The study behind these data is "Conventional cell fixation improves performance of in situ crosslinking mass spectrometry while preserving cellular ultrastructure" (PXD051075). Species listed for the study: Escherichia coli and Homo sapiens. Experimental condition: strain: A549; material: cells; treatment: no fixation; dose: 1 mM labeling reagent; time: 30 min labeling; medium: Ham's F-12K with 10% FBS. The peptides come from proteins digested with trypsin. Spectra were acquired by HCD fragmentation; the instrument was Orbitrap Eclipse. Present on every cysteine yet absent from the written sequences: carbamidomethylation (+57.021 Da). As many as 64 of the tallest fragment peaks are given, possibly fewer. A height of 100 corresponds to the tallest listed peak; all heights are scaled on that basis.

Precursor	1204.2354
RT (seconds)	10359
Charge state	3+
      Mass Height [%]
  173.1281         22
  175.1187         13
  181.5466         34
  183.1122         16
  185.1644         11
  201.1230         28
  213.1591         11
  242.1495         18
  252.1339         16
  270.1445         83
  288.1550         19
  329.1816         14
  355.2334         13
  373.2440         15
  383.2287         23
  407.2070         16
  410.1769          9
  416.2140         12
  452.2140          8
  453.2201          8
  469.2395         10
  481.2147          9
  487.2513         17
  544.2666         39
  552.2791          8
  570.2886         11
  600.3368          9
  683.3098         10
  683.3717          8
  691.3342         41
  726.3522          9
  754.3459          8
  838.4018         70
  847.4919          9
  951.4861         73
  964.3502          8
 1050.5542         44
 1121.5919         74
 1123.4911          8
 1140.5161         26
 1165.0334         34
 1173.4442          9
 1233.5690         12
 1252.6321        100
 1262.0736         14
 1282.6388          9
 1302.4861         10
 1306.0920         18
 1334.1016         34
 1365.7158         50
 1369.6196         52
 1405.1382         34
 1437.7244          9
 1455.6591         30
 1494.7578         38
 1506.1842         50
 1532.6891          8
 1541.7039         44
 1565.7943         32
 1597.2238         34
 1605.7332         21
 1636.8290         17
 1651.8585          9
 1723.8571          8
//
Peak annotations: 175.1187: y1, 407.2070: y3, 544.2666: y4, 691.3342: y5, 838.4018: y6, 951.4861: y7, 1050.5542: y8, 1121.5919: y9, 1252.6321: y10, 1365.7158: y11, 1494.7578: y12, 1565.7943: y13, 1636.8290: y14, 1723.8571: y15, 1165.0334: y20++, 1233.5690: y21++, 1262.0736: y22++, 1334.1016: y24++, 1369.6196: y25++, 1405.1382: y26++, 1455.6591: y27++, 1506.1842: y28++, 1541.7039: y29++, 1605.7332: y30++, 201.1230: b2, 288.1550: b3, 600.3368: b6, 1282.6388: b14, 1123.4911: b23++, 1532.6891: y29-H2O++, 1597.2238: y30-NH3++, 183.1122: b2-H2O, 270.1445: b3-H2O, 383.2287: b4-H2O, 173.1281: a2, 185.1644: int(VL-CO), 213.1591: int(VL), 242.1495: int(IQ), 329.1816: int(SIQ), 416.2140: int(SSIQ)
Interpretation: ISSIQATTAAGSGHPTSCCSAAEIMAVLFFHTMR
Confidence: 99%
Other candidates: -
Mods: only the fixed ones
Molecular formula: C153H244N44O49S4
Calculated mass: 3609.6837 Da
Precursor error: +0.2 ppm
Cleavages seen: 26 of 33
Taxon: Homo sapiens
Residues whose order the peaks leave open: I1-S2, G11-S12, P15-C19, T32-M33